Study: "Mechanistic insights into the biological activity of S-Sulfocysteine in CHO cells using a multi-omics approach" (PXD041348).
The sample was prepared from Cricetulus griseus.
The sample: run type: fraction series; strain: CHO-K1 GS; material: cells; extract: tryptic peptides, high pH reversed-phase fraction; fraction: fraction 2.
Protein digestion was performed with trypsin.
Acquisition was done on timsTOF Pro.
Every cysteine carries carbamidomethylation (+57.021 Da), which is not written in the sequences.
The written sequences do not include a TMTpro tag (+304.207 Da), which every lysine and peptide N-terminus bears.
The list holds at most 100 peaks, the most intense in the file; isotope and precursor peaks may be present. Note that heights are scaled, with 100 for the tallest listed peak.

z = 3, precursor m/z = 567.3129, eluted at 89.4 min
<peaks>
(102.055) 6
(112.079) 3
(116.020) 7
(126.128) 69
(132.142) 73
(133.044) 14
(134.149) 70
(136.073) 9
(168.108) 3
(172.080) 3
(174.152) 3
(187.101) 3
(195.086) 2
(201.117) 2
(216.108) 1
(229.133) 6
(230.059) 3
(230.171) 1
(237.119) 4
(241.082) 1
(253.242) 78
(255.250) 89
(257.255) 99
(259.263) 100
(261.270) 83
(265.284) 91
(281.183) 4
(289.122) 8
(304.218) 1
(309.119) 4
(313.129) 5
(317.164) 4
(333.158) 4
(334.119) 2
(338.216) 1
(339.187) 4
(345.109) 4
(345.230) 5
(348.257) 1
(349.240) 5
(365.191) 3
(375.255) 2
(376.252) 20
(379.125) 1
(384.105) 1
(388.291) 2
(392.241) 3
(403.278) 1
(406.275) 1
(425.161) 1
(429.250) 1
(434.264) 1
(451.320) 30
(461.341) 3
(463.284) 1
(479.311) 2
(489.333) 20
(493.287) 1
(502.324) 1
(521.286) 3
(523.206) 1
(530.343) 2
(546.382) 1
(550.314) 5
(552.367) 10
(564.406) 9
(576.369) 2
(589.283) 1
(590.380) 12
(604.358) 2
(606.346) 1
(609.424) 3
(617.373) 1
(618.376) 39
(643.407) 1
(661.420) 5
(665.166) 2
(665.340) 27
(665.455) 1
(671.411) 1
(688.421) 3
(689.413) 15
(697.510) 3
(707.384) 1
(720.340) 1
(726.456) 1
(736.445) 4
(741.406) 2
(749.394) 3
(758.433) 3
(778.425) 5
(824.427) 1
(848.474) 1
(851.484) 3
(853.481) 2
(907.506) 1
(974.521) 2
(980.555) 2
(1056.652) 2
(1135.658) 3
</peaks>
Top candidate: ALEACDGDLK
Posterior probability: 99%
Other candidates: none
Modified residues: only the fixed ones; Elemental formula: C60[13C]14H124N14[15N]4O24S; Calculated monoisotopic mass: 1698.9108 Da; Backbone bonds with an ion: 8 of 9; Protein match: Elongation factor Ts, mitochondrial (Tsfm, G3HW62); Neutral mass: 1698.917 Da; Order not shown by the fragments: G7-D8
What each peak is: 102.055 imm E, 126.128 reporter, 132.142 reporter, 133.044 imm C(cam), 134.149 reporter, 348.257 a_1, 376.252 b_1, 451.320 y_1, 461.341 a_2, 489.333 b_2, 564.406 y_2, 590.380 a_3, 618.376 b_3, 661.420 y_3-H2O, 671.411 b_4-H2O, 689.413 b_4, 736.445 y_4, 851.484 y_5